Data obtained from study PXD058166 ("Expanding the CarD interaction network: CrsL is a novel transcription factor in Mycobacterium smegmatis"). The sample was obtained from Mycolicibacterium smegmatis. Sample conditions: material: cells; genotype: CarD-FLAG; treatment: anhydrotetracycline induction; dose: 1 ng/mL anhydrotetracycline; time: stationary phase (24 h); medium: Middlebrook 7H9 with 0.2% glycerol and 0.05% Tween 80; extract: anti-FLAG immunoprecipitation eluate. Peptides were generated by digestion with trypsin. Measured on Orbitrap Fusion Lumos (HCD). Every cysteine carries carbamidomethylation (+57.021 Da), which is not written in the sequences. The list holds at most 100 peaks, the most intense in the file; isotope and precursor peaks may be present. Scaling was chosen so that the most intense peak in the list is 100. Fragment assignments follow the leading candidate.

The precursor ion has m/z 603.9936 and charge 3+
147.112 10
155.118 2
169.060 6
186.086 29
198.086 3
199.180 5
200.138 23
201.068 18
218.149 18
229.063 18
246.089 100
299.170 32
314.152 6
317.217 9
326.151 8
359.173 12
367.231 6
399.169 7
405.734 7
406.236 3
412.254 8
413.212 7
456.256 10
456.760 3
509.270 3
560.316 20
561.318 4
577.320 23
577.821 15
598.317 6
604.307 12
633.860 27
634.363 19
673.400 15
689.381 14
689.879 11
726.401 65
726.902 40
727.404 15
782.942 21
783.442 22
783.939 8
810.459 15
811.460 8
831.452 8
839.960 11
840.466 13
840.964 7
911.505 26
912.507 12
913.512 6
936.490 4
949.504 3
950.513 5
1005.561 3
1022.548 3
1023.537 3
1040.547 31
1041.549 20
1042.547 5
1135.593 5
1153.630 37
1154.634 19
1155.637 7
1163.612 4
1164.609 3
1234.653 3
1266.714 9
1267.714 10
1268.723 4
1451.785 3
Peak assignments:
mz,ion
246.089,b2
726.401,y13 2+
726.902,y13 2+ 13C
1153.630,y10
299.170,int IGQ
1040.547,y9
186.086,int GQ
633.860,y11 2+
911.505,y8
577.320,y10 2+
200.138,y2-H2O
783.442,y14 2+ 13C
782.942,y14 2+
560.316,y5
1041.549,y9 13C
1154.634,y10 13C
634.363,y11 2+ 13C
229.063,b2-NH3
218.149,y2
673.400,y6
577.821,y10 2+ 13C
727.404,y13 2+ 13C2
810.459,y7
689.381,y12-NH3 2+
840.466,y15 2+ 13C
912.507,y8 13C
359.173,b3
839.960,y15 2+
689.879,y12-NH3 2+ 13C
1267.714,y11 13C
456.256,y8 2+
147.112,y1
317.217,y3
1266.714,y11
783.939,y14 2+ 13C2
811.460,y7 13C
412.254,int IGQI
831.452,y15-NH3 2+
1155.637,y10 13C2
840.964,y15 2+ 13C2
405.734,y7 2+
413.212,int NIGQ
399.169,b4-NH3
913.512,y8 13C2
598.317,p-NH3 3+
1042.547,y9 13C2
561.318,y5 13C
1268.723,y11 13C2
456.760,y8 2+ 13C
406.236,y7 2+ 13C
1451.785,y13
Peptide: MNIGQILETHLGWVAK
Match confidence: 99%
Formula: C82H132N22O22S; Error: -1.0 ppm; Explained intensity: 89%; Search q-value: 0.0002; Protein match: DNA-directed RNA polymerase subunit beta (rpoB, P60281); Protein's organism: Mycolicibacterium smegmatis; Precursor neutral mass: 1808.959 Da; Residues whose order the peaks leave open: G4-Q5, G12-W13